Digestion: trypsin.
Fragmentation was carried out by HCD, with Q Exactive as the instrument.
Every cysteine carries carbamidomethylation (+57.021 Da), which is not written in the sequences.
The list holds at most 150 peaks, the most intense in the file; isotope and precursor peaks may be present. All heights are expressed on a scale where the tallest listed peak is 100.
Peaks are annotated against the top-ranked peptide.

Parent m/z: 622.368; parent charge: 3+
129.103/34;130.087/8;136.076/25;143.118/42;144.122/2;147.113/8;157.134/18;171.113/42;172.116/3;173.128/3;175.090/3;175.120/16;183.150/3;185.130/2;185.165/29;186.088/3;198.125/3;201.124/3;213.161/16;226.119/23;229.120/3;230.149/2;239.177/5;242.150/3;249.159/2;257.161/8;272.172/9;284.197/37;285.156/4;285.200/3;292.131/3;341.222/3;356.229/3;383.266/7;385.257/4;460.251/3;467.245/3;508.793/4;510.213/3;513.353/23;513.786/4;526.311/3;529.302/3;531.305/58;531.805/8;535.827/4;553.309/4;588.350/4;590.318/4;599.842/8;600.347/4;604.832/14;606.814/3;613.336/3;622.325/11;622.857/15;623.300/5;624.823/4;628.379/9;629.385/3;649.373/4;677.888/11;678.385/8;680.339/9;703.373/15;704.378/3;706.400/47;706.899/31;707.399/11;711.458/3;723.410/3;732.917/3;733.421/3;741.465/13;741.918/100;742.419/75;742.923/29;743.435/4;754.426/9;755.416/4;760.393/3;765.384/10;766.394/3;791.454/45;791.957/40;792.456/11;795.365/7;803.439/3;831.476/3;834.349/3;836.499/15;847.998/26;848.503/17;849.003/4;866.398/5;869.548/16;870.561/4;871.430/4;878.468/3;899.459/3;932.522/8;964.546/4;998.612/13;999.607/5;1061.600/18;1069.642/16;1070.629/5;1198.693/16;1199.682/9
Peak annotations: 143.12 a2 | 144.12 a2 13C | 171.11 b2 | 172.12 b2 13C | 175.12 y1 | 185.17 internal VL-CO | 186.09 internal AGG | 201.12 internal VE-CO | 213.16 internal VL | 229.12 internal VE | 272.17 y2 | 284.20 b3 | 285.16 internal VAGG | 285.20 b3 13C | 341.22 internal LVAG | 383.27 b4 | 385.26 y3 | 513.35 y4 | 526.31 y9-H2O²⁺ | 599.84 y10²⁺ | 600.35 y10²⁺ 13C | 628.38 y5 | 629.39 y5 13C | 649.37 y11²⁺ | 677.89 y12²⁺ | 678.39 y12²⁺ 13C | 706.40 y13²⁺ | 706.90 y13²⁺ 13C | 707.40 y13²⁺ 13C2 | 732.92 y14-H2O²⁺ | 733.42 y14-H2O²⁺ 13C | 741.47 y6 | 741.92 y14²⁺ | 742.42 y14²⁺ 13C | 742.92 y14²⁺ 13C2 | 791.45 y15²⁺ | 791.96 y15²⁺ 13C | 792.46 y15²⁺ 13C2 | 848.00 y16²⁺ | 848.50 y16²⁺ 13C | 849.00 y16²⁺ 13C2 | 869.55 y7 | 998.61 y8 | 999.61 y8 13C | 1069.64 y9 | 1198.69 y10
Possible peptides:
- AVLVAGGVEAEKLDKLPR - almost certain, 99%
Intensity explained: 64%
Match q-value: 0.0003
Neutral mass: 1864.082 Da
Stretches of unproven order: A1-V2